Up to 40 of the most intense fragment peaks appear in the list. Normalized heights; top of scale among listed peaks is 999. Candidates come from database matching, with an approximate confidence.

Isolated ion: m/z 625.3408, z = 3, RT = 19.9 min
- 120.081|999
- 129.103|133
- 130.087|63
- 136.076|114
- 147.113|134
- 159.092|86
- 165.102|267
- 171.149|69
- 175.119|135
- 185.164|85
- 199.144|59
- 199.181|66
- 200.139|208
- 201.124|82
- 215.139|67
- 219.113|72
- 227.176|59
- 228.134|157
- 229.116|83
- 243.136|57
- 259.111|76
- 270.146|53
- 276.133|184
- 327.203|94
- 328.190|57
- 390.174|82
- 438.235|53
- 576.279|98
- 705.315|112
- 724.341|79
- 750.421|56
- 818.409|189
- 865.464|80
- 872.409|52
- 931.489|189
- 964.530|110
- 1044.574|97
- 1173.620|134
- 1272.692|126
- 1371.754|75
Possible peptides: {"FQNIVVEILIEHYEK": "99%"}
PTMs: none
Chemical formula: C88H136N20O25
Theoretical neutral mass: 1872.9985 Da
Matched intensity: 76%
Cleavages seen: 11 of 14
Residues the ladder does not order: F1-Q2, H12-E14
Annotated peaks:
120.081: immonium F
129.103: y1-18
130.087: y1-17
136.076: immonium Y
147.113: y1
171.149: internal-VV-28
199.144: internal-VV
199.181: internal-IL-28
200.139: internal-NI-28
201.124: internal-VE-28
215.139: internal-EI-28
227.176: internal-IL
228.134: internal-NI
229.116: internal-VE
243.136: internal-EI
259.111: b2-17
276.133: b2
327.203: internal-NIV
390.174: b3
576.279: y4
705.315: y5
818.409: y6
931.489: y7
1044.574: y8
1173.620: y9
1272.692: y10
1371.754: y11

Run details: Experimental condition: strain: H9c2. Protease: trypsin. Peptide fragmentation: HCD.